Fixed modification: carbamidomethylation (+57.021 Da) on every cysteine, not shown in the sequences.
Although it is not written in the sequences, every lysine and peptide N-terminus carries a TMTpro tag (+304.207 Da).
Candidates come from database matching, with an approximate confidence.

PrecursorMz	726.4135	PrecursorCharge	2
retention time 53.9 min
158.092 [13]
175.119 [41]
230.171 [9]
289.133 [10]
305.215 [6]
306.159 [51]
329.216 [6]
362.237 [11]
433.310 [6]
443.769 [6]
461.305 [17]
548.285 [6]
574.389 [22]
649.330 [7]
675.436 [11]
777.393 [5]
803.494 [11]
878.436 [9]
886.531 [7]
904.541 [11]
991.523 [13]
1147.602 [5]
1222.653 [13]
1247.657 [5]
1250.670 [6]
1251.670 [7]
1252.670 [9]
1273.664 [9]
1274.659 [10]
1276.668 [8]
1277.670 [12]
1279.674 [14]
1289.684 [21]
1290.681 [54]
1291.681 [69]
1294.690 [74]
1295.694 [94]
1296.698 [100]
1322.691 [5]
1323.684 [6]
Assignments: 175.119: y1 +R, 306.159: y2 +M, 548.285: y4 +LE, 649.330: y5 +T, 777.393: y6 +Q, 878.436: y7 +T, 991.523: y8 +L, 362.237: b1 +G, 461.305: b2 +V, 574.389: b3 +L, 675.436: b4 +T, 803.494: b5 +Q, 904.541: b6 +T, 158.092: y1-NH3, 289.133: y2-NH3, 886.531: b6-H2O, 433.310: a2, 305.215: whole tag
Likeliest peptide: GVLTQTLEMR 99%
Precursor mass error: -1.0 ppm
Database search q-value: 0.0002
Observed mass: 1450.812 Da

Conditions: Organism: Homo sapiens. Sample details: material: cells. Peptides were generated by digestion with trypsin. Precursors were fragmented using HCD.